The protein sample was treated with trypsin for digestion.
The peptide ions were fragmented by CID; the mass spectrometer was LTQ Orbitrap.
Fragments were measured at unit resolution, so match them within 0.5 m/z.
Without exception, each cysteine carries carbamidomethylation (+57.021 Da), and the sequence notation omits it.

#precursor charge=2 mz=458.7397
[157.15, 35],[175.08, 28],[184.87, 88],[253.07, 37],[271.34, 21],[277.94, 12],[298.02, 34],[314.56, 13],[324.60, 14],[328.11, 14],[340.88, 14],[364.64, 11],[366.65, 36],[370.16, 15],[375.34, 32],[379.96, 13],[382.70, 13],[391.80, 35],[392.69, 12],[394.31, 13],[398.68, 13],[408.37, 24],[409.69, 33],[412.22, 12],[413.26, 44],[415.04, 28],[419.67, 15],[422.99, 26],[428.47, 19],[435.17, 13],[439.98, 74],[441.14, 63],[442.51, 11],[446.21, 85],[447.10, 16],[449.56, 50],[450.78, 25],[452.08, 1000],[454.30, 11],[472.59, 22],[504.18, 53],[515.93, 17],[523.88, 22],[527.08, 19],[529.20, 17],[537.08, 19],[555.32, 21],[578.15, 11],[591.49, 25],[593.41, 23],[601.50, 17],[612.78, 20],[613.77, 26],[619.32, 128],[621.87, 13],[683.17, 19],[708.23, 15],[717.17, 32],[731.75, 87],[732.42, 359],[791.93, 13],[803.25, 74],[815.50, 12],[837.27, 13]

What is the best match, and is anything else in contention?
IALDEAER
How sure: very high, 99%

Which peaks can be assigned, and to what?
175.08 is y1, 184.87 is b2, 298.02 is b3, 366.65 is y6^2+, 375.34 is y3, 413.26 is b4, 504.18 is y4, 619.32 is y5, 732.42 is y6, 803.25 is y7

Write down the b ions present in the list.
b2, b3 and b4.

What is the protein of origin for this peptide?
3-hydroxyisobutyrate dehydrogenase (C8U37_10194, A0A2T5IR08), residues 243 to 250.

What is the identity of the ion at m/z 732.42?
Ion: y6. m/z: 732.42. Corresponds to the last 6 residues (LDEAER), charge 1+.